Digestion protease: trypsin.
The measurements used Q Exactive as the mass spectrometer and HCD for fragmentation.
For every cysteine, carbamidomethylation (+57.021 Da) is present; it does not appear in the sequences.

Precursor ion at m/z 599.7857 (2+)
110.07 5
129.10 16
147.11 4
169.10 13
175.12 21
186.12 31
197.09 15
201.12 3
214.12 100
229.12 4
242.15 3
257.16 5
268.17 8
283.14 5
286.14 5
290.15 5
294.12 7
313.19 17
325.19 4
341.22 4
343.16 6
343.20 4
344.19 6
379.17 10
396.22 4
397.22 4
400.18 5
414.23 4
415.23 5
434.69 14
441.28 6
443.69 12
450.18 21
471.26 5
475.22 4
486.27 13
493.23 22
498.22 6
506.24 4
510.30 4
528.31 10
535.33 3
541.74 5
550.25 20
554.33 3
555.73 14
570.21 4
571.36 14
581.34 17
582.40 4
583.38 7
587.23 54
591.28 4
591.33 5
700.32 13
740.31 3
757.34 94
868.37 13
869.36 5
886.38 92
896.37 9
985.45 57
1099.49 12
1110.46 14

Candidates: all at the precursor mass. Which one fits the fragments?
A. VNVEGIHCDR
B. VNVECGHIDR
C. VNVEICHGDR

Answer: A (VNVEGIHCDR). Ion matches (b and y): 15 for A, 12 for B and 12 for C.

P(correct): 0.99
Interpreted peaks: [(110.07, "H immonium"), (175.12, "y1"), (186.12, "a2"), (197.09, "b2-NH3"), (201.12, "internal VE-CO"), (214.12, "b2"), (229.12, "internal VE"), (286.14, "internal VEG"), (290.15, "y2"), (313.19, "b3"), (343.16, "internal NVE"), (379.17, "y6²⁺"), (400.18, "internal NVEG"), (434.69, "y7-H2O²⁺"), (443.69, "y7²⁺"), (450.18, "y3"), (493.23, "y8²⁺"), (541.74, "y9-NH3²⁺"), (550.25, "y9²⁺"), (570.21, "y4-NH3"), (587.23, "y4"), (700.32, "y5"), (740.31, "y6-NH3"), (757.34, "y6"), (868.37, "y7-H2O"), (886.38, "y7"), (985.45, "y8"), (1099.49, "y9")]